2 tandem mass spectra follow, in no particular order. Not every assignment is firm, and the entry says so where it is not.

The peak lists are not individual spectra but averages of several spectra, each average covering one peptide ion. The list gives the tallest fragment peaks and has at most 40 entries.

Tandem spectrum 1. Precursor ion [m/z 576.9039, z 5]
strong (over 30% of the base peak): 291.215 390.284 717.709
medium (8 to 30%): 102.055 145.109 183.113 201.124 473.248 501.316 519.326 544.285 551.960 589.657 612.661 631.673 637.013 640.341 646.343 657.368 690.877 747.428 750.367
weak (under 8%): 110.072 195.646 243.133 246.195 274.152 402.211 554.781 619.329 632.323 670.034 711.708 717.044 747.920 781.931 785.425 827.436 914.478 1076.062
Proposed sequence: [iTRAQ4plex]-EQAALQEGHK[iTRAQ4plex]LC[Carbamidomethyl]LS[Phospho]TVDLEVK[iTRAQ4plex] 0.70; or [iTRAQ4plex]-EQAALQEGHK[iTRAQ4plex]LC[Carbamidomethyl]LST[Phospho]VDLEVK[iTRAQ4plex] 0.25
Labelled peaks (best match): imm. E = 102.055 | imm. H = 110.072 | tag ion = 145.109 | int(TV-H2O) = 183.113 | y2^2 = 195.646 | int(TV) = 201.124 | int(LE) = 243.133 | b1 = 274.152 | y1 = 291.215 | y2 = 390.284 | b2 = 402.211 | b3 = 473.248 | y3-H2O = 501.316 | y3 = 519.326 | b4 = 544.285 | b12^3 = 551.960 | b9^2 = 554.781 | b13^3 = 589.657 | b5-NH3 = 640.341 | b5 = 657.368 | b10^2 = 690.877 | b17^3 = 750.367 | b6 = 785.425 | b12^2 = 827.436 | b7 = 914.478 | b17-H3PO4^2 = 1076.062

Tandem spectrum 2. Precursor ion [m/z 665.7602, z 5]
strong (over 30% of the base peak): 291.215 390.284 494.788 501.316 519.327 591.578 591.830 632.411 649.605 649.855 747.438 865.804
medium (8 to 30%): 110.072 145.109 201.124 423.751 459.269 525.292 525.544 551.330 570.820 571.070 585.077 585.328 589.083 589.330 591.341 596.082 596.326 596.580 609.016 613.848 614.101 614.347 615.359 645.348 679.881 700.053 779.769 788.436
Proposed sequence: [iTRAQ4plex]-TAK[iTRAQ4plex]EQAALQEGHK[iTRAQ4plex]LC[Carbamidomethyl]LS[Phospho]TVDLEVK[iTRAQ4plex] 0.75; or [iTRAQ4plex]-TAK[iTRAQ4plex]EQAALQEGHK[iTRAQ4plex]LC[Carbamidomethyl]LST[Phospho]VDLEVK[iTRAQ4plex] 0.20
Labelled peaks (best match): imm. H = 110.072 | tag ion = 145.109 | int(TV) = 201.124 | y1 = 291.215 | y2 = 390.284 | b5^2 = 423.751 | b6^2 = 459.269 | b7^2 = 494.788 | y3-H2O = 501.316 | y3 = 519.327 | b8^2 = 551.330 | int(EGHK[iTRAQ4plex]) = 596.326 | b13^3 = 609.016 | b9^2 = 615.359 | y4 = 632.411 | y10-H3PO4^2 = 645.348 | b10^2 = 679.881 | b15^3 = 700.053 | y5 = 747.438

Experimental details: Sample organism: Mus musculus. The peptide ions were fragmented by HCD.